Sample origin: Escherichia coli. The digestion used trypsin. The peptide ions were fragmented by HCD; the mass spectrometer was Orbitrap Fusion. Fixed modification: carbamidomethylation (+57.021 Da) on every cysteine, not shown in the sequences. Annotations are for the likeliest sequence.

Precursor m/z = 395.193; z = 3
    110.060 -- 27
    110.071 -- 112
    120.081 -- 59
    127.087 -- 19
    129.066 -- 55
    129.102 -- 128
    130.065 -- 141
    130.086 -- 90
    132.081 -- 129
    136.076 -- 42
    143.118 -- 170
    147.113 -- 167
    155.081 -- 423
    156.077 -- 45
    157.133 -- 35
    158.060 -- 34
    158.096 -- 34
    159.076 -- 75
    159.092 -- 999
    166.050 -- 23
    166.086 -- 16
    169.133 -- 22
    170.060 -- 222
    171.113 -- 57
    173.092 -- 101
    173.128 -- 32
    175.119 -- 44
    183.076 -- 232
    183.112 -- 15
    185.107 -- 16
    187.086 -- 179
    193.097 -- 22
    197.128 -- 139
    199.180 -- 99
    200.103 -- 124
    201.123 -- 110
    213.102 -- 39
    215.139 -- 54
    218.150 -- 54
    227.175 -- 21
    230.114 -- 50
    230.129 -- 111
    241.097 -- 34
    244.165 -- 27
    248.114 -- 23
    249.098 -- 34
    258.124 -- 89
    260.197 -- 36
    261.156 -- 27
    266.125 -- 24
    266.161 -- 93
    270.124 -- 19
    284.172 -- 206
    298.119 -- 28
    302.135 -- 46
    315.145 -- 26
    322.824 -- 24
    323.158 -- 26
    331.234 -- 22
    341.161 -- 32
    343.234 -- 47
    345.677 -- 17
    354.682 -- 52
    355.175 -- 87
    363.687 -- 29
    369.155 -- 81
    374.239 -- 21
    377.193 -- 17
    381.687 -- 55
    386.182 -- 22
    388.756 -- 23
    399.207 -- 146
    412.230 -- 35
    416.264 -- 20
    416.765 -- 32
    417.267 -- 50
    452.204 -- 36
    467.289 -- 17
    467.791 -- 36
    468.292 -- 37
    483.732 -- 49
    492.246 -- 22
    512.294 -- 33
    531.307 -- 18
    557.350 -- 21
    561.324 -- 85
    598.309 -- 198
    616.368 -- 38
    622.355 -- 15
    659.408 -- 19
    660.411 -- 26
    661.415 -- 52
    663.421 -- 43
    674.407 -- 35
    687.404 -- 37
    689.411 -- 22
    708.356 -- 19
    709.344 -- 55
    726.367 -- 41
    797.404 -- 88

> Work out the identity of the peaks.
| m/z | ion |
|---|---|
| 159.092 | imm W |
| 183.076 | b2-H2O |
| 284.172 | y2 |
| 598.309 | y4 |
| 147.113 | y1 |
| 399.207 | y6²⁺ |
| 129.102 | y1-H2O |
| 110.071 | imm H |
| 173.092 | a2 |
| 266.161 | y2-H2O |
| 130.086 | y1-NH3 |
| 797.404 | y6 |
| 355.175 | y5-NH3²⁺ |
| 369.155 | b3-H2O |
| 709.344 | y5-NH3 |
| 483.732 | y7-NH3²⁺ |
| 726.367 | y5 |
| 452.204 | int(WQH) |
| 412.230 | y3 |
| 363.687 | y5²⁺ |
| 492.246 | y7²⁺ |
| 386.182 | int(WAQ) |

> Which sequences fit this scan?
EAWAQWQHK, probability 99%

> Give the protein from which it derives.
Probable Fe(2+)-trafficking protein (yggX, P0A8P4), residues 37 to 45.

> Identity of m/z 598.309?
At m/z 598.309 the ion is y4, which denotes the last 4 residues (WQHK), charge 1+.